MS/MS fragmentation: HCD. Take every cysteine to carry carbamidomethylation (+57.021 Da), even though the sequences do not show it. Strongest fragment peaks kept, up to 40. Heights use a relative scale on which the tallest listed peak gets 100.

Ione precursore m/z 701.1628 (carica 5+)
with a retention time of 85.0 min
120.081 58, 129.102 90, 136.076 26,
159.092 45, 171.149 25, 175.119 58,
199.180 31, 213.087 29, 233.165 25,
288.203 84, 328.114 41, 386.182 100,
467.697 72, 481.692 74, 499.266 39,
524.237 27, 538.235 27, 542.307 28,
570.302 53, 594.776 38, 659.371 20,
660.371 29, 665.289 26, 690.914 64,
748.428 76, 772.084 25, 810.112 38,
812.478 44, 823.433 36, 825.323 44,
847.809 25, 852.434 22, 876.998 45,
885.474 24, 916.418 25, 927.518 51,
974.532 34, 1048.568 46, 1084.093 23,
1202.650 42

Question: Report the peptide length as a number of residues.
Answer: 29 residues in total.

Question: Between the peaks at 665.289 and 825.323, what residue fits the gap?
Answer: It works out to 160.034, which fits cysteine (C) with carbamidomethylation (residue mass 160.031).

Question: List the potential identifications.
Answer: PDDHTVCHLLFANQTEKDILLRPELEELR
Confidence in the match: 99%
Alternative assignments: none found

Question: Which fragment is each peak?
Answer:
m/z 120.08: imm F
m/z 175.12: y1
m/z 213.09: b2
m/z 288.20: y2
m/z 328.11: b3
m/z 481.69: b8^2
m/z 538.24: b9^2
m/z 594.78: b10^2
m/z 659.37: y5
m/z 665.29: b6
m/z 690.91: y11^2
m/z 748.43: y12^2
m/z 772.08: y19^3
m/z 812.48: y13^2
m/z 825.32: b7
m/z 877.00: y14^2
m/z 885.47: y7
m/z 927.52: y15^2
m/z 1048.57: y17^2
m/z 1084.09: y18^2